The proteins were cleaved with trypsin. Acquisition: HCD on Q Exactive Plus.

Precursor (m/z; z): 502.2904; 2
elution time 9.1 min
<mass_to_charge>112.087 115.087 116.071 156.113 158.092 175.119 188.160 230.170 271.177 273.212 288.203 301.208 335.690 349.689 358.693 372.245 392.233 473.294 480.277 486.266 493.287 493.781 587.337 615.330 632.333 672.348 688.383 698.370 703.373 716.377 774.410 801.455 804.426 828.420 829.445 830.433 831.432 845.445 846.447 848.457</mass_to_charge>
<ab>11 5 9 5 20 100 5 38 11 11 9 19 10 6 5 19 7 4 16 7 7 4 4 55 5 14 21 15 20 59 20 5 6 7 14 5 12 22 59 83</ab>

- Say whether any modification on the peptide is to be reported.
  Yes. Reportable: a TMT 6/10/11-plex tag on the N-terminus.

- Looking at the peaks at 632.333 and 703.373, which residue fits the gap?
  It works out to 71.040, which fits alanine (A) (residue mass 71.037).

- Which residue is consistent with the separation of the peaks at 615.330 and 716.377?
  The gap equals 101.047 and corresponds to threonine (T), which has a residue mass of 101.048.

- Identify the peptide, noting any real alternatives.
  * (tmt)-AAENTIR	high, 99%

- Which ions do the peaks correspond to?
  - R-17 immonium, 112.087
- y1-17, 158.092
- y1, 175.119
- cleaved tag, 230.170
- y2-17, 271.177
- a1, 273.212
- y2, 288.203
- b1, 301.208
- b2, 372.245
- a3, 473.294
- y4-17, 486.266
- p-18^2, 493.287
- p-17^2, 493.781
- a4, 587.337
- b4, 615.330
- y5, 632.333
- a5, 688.383
- b5-18, 698.370
- y6, 703.373
- b5, 716.377

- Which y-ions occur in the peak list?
  y1, y2, y5 and y6.

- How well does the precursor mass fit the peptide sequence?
  m/z calculated: 502.2903. Resulting error: +0.1 ppm.